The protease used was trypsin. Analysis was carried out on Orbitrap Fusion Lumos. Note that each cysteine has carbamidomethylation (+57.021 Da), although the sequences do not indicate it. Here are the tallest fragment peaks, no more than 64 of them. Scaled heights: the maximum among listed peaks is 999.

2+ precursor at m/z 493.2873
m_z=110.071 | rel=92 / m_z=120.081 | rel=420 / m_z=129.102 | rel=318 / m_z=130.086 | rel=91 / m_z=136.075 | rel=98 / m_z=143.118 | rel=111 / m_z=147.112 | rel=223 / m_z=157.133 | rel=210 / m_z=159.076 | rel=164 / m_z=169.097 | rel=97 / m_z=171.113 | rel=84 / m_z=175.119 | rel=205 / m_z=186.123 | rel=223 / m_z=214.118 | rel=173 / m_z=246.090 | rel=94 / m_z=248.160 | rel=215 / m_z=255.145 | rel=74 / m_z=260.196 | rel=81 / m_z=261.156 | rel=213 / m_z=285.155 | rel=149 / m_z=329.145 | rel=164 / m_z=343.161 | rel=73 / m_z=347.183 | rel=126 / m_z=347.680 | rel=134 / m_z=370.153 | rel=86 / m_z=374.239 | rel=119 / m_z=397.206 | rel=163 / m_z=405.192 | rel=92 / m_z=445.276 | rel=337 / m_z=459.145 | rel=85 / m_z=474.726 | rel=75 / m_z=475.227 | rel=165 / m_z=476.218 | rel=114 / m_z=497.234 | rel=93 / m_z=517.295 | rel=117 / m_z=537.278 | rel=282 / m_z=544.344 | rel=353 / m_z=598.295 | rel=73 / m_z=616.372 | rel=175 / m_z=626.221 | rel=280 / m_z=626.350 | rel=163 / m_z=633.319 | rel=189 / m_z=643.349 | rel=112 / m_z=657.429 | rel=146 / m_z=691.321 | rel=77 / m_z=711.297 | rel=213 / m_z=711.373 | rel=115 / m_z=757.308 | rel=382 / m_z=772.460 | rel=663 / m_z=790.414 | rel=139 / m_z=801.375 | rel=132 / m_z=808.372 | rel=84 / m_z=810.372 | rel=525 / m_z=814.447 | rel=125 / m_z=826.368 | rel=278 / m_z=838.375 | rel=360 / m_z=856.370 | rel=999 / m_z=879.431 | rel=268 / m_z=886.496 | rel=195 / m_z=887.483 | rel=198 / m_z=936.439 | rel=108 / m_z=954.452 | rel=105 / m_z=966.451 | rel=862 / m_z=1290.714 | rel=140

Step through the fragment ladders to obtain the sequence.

Precursor neutral mass is 984.560 Da (m/z 493.2873, charge state 2+).

Start at 19.018 (water plus a proton) and follow the y series from the C-terminus:
y1 147.112: +128.094 = K
y2 260.196: +113.084 = L/I
y3 374.239: +114.043 = N
y4 445.276: +71.037 = A
y5 544.344: +99.068 = V
y6 657.429: +113.085 = L/I
y7 772.460: +115.031 = D
y8 886.496: +114.036 = N
End of the y ladder to MH+: 99.07 = V

The b series is read from the N-terminus and starts from a proton (1.007):
b2 214.118: +213.111 = a gap that may be G + R, or N + V (this step gives no order)
b3 329.145: +115.027 = D

So the match is VNDLVANLK, and its mass works out to 984.560 Da. These steps cannot tell L from I.

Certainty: 0.99
Marked peaks:
y1 147.11
y2 260.20
y3 374.24
y4 445.28
y5 544.34
y6 657.43
y7 772.46
y8 886.50
b2 214.12
b3 329.15
y1-H2O 129.10
y1-NH3 130.09
a2 186.12
VAN internal 285.16
NDL internal 343.16